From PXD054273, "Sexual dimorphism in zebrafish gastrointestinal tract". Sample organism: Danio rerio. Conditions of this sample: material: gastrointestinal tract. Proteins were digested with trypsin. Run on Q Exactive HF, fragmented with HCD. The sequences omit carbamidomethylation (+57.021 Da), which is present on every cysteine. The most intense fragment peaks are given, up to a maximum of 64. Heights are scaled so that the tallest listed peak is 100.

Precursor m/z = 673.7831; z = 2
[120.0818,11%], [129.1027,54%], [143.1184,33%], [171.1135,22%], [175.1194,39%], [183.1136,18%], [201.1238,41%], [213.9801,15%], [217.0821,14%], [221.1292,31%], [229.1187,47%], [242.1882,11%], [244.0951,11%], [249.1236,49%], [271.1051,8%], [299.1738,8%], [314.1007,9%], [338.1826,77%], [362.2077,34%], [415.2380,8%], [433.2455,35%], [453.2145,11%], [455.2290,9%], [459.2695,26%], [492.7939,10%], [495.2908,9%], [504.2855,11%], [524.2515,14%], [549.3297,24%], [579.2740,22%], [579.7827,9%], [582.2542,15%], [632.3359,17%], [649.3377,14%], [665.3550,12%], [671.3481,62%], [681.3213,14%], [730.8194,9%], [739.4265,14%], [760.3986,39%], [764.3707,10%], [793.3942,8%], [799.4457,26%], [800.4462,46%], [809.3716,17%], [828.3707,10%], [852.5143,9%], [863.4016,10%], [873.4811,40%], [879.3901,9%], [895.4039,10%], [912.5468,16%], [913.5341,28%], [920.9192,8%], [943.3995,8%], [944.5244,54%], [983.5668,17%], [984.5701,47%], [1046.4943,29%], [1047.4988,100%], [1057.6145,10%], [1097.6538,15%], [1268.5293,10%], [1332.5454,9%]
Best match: GADFM(ox)CFQQAR - fairly confident, 90%
Mods: oxidation on M5
Bond coverage: 4 of 10
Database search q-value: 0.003
From protein: Collagen alpha-1(XVIII) chain (col18a1a, A0A8M9QJR2)
Protein positions: 1489-1499
Taxon: Danio rerio
Measured neutral mass: 1345.552 Da
Fragment assignments: 175.12 -> y1 | 649.34 -> y5 | 809.37 -> y6 | 244.10 -> b3 | 120.08 -> imm. F